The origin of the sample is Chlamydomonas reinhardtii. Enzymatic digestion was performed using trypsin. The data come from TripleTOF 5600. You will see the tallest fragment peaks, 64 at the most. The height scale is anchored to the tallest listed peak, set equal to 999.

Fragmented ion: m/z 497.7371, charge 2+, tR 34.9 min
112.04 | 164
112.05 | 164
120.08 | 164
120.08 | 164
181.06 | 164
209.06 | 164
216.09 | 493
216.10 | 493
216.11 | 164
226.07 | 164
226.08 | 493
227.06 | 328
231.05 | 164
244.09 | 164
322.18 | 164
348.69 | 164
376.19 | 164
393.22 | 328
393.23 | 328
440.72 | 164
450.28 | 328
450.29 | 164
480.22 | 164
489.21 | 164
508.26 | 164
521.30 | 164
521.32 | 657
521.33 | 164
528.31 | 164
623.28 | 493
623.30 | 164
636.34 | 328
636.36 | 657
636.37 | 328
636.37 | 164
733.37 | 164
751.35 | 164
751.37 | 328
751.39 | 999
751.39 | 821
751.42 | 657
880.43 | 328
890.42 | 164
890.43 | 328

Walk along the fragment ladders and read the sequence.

Precursor m/z 497.7371 at 2+ works out to 993.460 Da neutral mass.

For the y series, read from the C-terminus and start from water plus a proton (19.018):
y? 450.28: +431.26 = residues left unassigned
y? 521.32: +71.04 = A
y? 636.34: +115.02 = D
y? 751.37: +115.03 = D
y? 880.43: +129.06 = E
MH+ minus the last y ion: 114.04 = N

That gives NEDDA(431.26 Da); these steps do not settle the rest.

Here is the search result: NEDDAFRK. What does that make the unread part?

431.26 = FRK (calculated 431.264)
Its calculated mass is 993.452 Da, and the precursor gives 993.460.

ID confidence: near certain, 98%
Peak annotations: 521.32: y4, 216.10: a2, 226.08: b2-H2O, 450.28: y3, 636.34: y5, 751.37: y6, 880.43: y7, 120.08: Imm-F, 244.09: b2, 376.19: y6^2, 440.72: y7^2, 489.21: precursor-NH3^2, 733.37: y6-H2O